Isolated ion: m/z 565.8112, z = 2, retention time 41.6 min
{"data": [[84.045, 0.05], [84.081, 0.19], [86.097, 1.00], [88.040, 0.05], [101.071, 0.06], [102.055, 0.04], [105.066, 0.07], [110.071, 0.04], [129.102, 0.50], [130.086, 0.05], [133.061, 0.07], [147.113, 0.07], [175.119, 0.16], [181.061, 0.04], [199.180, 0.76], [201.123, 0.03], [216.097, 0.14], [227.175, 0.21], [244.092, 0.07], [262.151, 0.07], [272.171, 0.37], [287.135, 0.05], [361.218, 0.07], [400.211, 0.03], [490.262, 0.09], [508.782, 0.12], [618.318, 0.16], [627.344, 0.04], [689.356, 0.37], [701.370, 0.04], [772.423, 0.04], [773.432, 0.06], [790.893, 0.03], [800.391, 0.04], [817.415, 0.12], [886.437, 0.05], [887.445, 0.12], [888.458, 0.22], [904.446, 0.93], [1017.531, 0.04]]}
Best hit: LISQAQEVSR
Assignment confidence: high
Mods: none; Monoisotopic mass: 1129.6091 Da; Mass error: -1.1 ppm; Explained intensity: 67%; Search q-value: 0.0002; Taxon: Mus musculus
Interpreted peaks:
ion	m/z
E-H2O immonium	84.045
L/I immonium	86.097
Q immonium	101.071
E immonium	102.055
y1	175.119
a2	199.180
int(IS)	201.123
int(SQ)	216.097
b2	227.175
y2	262.151
int(SQA)	287.135
y3	361.218
y4	490.262
y5	618.318
y6	689.356
y7-NH3	800.391
y7	817.415
y8-H2O	886.437
y8	904.446
y9	1017.531

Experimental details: The sample analysed here came from Mus musculus. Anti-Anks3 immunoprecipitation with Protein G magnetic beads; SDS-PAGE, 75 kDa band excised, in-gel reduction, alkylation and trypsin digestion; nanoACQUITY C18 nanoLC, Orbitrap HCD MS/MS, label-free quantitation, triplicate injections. Experimental condition: strain: Pkd1 flox/flox; Pax8rtTA; TetOCre; material: primary kidney cell culture; extract: anti-Anks3 immunoprecipitate, 75 kDa gel band. Peptides were generated by digestion with trypsin. What were the spectra measured on? Q Exactive Plus.